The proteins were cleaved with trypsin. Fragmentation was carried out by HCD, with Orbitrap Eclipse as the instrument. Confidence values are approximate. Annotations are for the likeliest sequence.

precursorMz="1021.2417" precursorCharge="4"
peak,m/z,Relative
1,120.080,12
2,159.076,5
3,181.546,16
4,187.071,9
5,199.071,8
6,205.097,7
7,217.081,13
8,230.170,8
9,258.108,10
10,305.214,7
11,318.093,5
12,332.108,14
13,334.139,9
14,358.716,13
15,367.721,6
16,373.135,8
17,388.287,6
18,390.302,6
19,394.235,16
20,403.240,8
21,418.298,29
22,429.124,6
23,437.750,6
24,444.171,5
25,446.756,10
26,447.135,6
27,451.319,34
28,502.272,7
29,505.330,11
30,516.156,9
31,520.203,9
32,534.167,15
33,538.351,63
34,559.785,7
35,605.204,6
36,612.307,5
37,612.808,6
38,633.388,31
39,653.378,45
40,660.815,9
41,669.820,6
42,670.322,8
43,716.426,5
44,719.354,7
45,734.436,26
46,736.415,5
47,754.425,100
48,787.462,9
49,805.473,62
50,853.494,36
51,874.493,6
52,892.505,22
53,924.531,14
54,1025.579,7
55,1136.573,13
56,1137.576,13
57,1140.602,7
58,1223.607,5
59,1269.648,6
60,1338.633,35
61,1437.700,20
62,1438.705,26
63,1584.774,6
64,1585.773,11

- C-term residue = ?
  Lysine [K].

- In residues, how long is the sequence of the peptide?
  Residue count: 34.

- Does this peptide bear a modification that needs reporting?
  Yes, the peptide carries a TMTpro tag on the N-terminus and a TMTpro tag on K34.

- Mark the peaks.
  120.080,imm F
159.076,AS internal
187.071,GE internal
199.071,SE-H2O internal
205.097,FG internal
217.081,SE internal
258.108,GEA internal
305.214,whole tag
318.093,DSD internal
332.108,SED internal
334.139,FGE internal
373.135,GEAD internal
390.302,a1
418.298,b1
447.135,EDSD internal
451.319,y1
505.330,b2
538.351,y2
633.388,b3
653.378,y3
716.426,b4-H2O
734.436,b4
736.415,y4-H2O
754.425,y4
787.462,b5-H2O
805.473,b5
853.494,y5
874.493,b6-H2O
892.505,b6
924.531,y6
1025.579,y7
1136.573,b8
1137.576,b8+i
1140.602,y8
1223.607,b9
1269.648,y9
1338.633,b10
1437.700,b11
1438.705,b11+i
1584.774,b12
1585.773,y13

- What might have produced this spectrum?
  (tmtpro)-LSQTASEDSDVFGEADAIQNNGTSAEDTAVTDSK(tmtpro)
Chance of being right: 99%